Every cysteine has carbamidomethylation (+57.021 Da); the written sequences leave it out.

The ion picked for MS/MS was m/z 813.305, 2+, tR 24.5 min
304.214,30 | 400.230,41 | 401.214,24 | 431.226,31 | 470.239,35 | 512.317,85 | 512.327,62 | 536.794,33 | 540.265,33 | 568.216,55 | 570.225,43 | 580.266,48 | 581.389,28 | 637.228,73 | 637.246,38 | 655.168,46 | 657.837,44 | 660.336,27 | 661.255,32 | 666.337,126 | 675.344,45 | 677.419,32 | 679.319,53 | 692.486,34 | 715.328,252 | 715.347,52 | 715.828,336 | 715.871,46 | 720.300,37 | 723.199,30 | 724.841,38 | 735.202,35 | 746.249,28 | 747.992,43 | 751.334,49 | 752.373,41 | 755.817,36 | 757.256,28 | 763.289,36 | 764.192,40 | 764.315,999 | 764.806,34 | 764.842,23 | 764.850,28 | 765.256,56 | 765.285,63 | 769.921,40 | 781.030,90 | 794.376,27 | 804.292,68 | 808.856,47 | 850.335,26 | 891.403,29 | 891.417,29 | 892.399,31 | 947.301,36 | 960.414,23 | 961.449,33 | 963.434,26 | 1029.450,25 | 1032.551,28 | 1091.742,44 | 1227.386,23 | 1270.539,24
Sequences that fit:
1) RLEIS[+79.9663]PDS[+79.9663]S[+79.9663]PER 70%
Annotated peaks: 401.214 -> y3; 568.216 -> y4; 735.202 -> y5; 947.301 -> y7; 1227.386 -> y9; 512.317 -> b4; 679.319 -> b5; 891.403 -> b7; 470.239 -> y4-H3PO4; 637.228 -> y5-H3PO4; 960.414 -> b8-H3PO4; 764.315 -> precursor-H3PO4(2+); 804.292 -> precursor-H2O(2+); 892.399 -> b7+i

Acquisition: Derived from Homo sapiens. Conditions of this sample: strain: HEK293T; material: cell lysate; extract: TiO2 phosphopeptide enrichment; genotype: GFP only (control). The protease used was trypsin.